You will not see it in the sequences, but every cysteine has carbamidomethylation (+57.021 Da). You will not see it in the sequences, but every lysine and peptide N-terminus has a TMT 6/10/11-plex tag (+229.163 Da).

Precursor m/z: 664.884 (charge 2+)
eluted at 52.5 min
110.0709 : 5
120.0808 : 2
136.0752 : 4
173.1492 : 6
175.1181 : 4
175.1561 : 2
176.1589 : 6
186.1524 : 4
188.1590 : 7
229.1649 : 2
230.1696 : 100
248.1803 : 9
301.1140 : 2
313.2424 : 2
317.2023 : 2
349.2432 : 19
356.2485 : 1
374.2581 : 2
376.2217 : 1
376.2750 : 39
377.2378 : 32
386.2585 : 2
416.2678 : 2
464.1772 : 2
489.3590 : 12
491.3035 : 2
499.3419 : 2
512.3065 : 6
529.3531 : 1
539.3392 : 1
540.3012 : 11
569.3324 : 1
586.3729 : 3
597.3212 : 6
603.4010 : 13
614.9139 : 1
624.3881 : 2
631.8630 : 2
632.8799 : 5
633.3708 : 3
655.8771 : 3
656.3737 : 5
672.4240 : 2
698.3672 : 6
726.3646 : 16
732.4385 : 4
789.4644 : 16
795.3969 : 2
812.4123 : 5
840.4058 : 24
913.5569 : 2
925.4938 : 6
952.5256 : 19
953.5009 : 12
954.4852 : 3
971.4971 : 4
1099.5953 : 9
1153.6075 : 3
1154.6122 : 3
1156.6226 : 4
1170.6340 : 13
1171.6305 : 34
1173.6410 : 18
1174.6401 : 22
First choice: FYGENLK [uncertain, 60%]; or FYGNELK [outside chance, 15%]
The peaks leave doubt about the order of one residue pair.
Annotation (best match): 120.0808 = immonium F; 136.0752 = immonium Y; 230.1696 = whole tag; 301.1140 = internal GEN; 349.2432 = a1; 376.2750 = y1; 377.2378 = b1; 464.1772 = internal YGEN; 489.3590 = y2; 512.3065 = a2; 540.3012 = b2; 569.3324 = a3; 586.3729 = y3-NH3; 597.3212 = b3; 603.4010 = y3; 655.8771 = precursor-H2O++; 656.3737 = precursor-NH3++; 698.3672 = a4; 726.3646 = b4; 732.4385 = y4; 789.4644 = y5; 812.4123 = a5; 840.4058 = b5; 952.5256 = y6

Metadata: Species listed for the study: Homo sapiens and Mus musculus. Recorded for this sample: method: TMT isobaric labelling, high pH reversed-phase fractionation, nanoLC-MS/MS DDA; fraction: fraction 3. The peptides come from proteins digested with trypsin. Fragmentation by HCD.